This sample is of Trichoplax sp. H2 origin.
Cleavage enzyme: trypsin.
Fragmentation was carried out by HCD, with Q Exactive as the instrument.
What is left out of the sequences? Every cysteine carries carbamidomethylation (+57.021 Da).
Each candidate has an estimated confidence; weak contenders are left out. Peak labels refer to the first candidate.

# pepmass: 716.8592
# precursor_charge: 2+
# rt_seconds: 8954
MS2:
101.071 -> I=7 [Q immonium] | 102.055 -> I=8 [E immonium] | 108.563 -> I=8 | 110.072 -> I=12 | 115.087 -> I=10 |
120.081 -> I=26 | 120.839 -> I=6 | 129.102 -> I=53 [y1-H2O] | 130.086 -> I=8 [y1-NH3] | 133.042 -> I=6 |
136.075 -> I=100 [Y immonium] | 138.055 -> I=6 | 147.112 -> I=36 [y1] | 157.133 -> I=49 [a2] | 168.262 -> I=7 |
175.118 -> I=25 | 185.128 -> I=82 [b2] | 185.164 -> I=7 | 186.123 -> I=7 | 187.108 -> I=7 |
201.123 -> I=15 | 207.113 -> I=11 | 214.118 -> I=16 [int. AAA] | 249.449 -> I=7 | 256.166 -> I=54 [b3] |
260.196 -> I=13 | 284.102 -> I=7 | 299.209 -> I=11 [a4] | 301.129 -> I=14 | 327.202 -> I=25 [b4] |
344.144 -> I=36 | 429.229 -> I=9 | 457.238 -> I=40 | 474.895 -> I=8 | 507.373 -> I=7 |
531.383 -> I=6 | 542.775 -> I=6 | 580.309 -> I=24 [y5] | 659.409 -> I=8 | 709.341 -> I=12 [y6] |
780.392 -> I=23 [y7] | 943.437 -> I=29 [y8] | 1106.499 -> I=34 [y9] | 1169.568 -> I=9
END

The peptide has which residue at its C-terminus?
Lysine (K)

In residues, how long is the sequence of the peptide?
A total of 13 residues.

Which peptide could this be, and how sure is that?
LAAAYYAEAAQYK - 0.99

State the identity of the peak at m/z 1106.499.
m/z 1106.499 is assigned as y9, that is, the last 9 residues (YYAEAAQYK), charge 1+.